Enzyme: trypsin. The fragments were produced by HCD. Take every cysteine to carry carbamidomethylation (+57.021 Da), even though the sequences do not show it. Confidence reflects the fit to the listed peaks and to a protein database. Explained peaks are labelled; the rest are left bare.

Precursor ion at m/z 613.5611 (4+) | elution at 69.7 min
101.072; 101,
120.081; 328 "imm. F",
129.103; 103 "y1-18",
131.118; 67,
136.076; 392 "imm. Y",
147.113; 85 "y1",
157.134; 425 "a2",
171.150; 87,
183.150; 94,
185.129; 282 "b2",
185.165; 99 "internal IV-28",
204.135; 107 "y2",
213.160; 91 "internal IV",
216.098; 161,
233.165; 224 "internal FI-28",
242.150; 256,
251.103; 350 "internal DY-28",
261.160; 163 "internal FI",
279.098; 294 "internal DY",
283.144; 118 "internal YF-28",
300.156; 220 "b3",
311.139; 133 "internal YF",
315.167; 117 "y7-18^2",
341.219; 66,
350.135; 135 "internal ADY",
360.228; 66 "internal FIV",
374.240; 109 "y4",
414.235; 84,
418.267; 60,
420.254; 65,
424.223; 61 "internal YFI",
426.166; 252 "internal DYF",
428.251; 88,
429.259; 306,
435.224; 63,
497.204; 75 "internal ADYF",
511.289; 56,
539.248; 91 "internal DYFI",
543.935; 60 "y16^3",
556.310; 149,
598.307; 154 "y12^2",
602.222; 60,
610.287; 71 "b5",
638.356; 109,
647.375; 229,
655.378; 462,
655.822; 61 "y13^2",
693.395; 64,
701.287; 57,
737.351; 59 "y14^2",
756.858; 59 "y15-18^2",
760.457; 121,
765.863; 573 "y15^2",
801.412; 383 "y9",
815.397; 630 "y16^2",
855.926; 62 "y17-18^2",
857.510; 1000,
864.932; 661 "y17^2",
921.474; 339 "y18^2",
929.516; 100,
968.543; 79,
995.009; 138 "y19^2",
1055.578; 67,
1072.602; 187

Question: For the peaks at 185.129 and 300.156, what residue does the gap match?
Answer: Taking the difference yields 115.027, in agreement with aspartate (D), residue mass 115.027.

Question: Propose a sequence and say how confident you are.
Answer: LADYFIVVGYDHEKPGSGEGLGK 99%
Probable co-eluting peptide: LQVTNVLSQPLTQATVK (3+), giving b2 242.15, b3 341.22, y4 418.27, b5 556.31, y6 647.38, b6 655.38, y7 760.46, y8 857.51, y10 1072.60